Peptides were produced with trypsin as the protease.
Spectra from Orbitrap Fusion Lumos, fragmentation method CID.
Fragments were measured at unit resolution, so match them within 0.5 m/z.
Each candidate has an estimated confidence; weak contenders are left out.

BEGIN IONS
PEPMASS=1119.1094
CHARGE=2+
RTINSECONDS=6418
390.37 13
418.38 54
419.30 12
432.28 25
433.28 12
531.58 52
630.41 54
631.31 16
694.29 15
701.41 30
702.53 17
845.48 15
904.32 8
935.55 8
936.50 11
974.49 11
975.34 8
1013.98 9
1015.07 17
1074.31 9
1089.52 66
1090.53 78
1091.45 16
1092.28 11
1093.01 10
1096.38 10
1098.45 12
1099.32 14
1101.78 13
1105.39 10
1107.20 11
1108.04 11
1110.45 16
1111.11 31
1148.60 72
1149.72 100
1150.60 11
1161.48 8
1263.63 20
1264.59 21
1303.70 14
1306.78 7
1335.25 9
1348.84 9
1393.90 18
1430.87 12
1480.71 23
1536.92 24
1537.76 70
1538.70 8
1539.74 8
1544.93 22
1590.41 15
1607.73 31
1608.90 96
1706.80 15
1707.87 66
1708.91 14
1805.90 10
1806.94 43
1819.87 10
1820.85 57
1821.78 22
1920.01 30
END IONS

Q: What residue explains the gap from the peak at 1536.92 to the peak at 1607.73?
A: The difference is 70.81, which corresponds to alanine (A), residue mass 71.04.

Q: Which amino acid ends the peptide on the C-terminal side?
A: That is arginine (R).

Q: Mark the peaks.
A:
y4+: 432.28
y6+: 694.29
y8+: 935.55
y11+: 1148.60
y12+: 1263.63
y15+: 1536.92
y16+: 1607.73
y17+: 1706.80
y18+: 1819.87
b1+: 418.38
b2+: 531.58
b3+: 630.41
b4+: 701.41
b6+: 845.48
b7+: 974.49
b8+: 1089.52
b12+: 1430.87
b15+: 1805.90
a1+: 390.37
precursor-H2O++: 1110.45
b1+ M+1: 419.30
b3+ M+1: 631.31
b4+ M+1: 702.53
b7+ M+1: 975.34

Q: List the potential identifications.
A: (+304.21)-LLVAGSEDGGVQLFDISGR
Conf.: 0.99

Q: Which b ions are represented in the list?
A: b1, b2, b3, b4, b6, b7, b8, b12 and b15.